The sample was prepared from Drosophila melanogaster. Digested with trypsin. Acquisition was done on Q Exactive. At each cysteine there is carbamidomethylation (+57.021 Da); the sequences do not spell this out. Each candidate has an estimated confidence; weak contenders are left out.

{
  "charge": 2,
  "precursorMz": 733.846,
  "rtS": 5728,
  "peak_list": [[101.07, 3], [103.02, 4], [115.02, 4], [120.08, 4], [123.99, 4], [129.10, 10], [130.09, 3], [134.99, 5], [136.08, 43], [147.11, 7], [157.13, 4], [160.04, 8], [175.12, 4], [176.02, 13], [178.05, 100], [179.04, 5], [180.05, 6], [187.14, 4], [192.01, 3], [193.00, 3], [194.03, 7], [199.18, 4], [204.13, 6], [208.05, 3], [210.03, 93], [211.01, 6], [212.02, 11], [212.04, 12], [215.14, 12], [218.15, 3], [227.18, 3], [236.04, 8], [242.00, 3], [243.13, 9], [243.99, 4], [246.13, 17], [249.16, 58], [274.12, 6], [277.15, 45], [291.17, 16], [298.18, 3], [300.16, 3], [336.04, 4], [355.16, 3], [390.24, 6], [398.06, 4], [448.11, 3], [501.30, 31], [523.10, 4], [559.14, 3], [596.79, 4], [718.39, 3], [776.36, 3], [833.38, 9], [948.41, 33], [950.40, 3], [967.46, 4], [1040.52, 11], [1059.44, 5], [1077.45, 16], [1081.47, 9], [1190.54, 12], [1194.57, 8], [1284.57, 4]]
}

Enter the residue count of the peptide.
A total of 13 residues.

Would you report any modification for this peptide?
Yes, as follows: deamidation on N5.

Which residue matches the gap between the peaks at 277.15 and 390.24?
The two peaks differ by 113.09; this matches leucine or isoleucine (L/I), residue mass 113.08.

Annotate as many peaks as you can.
147.11 y1 +K; 204.13 y2 +G; 291.17 y3 +S; 501.30 y5 +PI; 776.36 y7 +CD; 833.38 y8 +G; 948.41 y9 +N(+0.98); 1077.45 y10 +E; 1190.54 y11 +L; 277.15 b2 +YL; 390.24 b3 +L; 129.10 y1-H2O; 130.09 y1-NH3; 300.16 y6-NH3++; 1059.44 y10-H2O; 249.16 a2; 298.18 PIS internal; 448.11 N(+0.98)GCD internal; 136.08 immonium Y

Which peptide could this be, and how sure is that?
1. YLLEN(+0.98)GCDPISGK, secure, 99%

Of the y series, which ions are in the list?
y1, y2, y3, y5, y7, y8, y9, y10 and y11.

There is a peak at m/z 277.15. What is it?
The signal at m/z 277.15 corresponds to b2, namely the first 2 residues (YL), charge 1+.

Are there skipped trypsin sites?
Count: 0.